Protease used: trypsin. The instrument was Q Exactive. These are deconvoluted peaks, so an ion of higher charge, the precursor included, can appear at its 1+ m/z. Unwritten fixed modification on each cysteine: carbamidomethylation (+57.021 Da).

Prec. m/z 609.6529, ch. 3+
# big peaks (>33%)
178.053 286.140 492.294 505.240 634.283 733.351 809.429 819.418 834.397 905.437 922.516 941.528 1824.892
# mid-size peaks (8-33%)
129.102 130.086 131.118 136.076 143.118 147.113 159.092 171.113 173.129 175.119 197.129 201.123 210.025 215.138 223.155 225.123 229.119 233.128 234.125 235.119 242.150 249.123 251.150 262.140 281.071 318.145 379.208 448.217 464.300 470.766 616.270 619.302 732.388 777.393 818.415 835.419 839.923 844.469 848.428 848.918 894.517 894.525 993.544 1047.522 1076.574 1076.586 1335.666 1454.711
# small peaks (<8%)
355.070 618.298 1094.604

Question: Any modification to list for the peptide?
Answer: Nope.

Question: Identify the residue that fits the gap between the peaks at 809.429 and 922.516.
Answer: The gap comes to 113.087. The residue that fits is leucine or isoleucine (L/I), residue mass 113.084.

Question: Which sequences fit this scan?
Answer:
- IQLHPYGLATVEGWDK [99%]

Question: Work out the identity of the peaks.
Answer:
y1-18 129.102
y1-17 130.086
Y immonium 136.076
internal GL-28 143.118
y1 147.113
W immonium 159.092
internal GL 171.113
internal TV-28 173.129
internal TV 201.123
internal LH-28 223.155
b2-17 225.123
internal VE 229.119
internal HP 235.119
b2 242.150
internal LH 251.150
y2 262.140
internal VEG 286.140
internal PYG 318.145
internal QLH 379.208
y3 448.217
a4 464.300
b4 492.294
y4 505.240
y5-18 616.270
y5 634.283
y6 733.351
b7 809.429
y7 834.397
y15-18^2 848.428
y15-17^2 848.918
a8 894.517
y8 905.437
b8 922.516
b9 993.544
b10-18 1076.586
b10 1094.604
y12 1335.666
y13-18 1454.711

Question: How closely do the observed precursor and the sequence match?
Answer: The calculated value is m/z 609.6527, and the resulting error is +0.3 ppm.

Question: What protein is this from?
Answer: UspA domain-containing protein (NEMVEDRAFT_v1g237392, A7SNQ5), residues 51 to 66.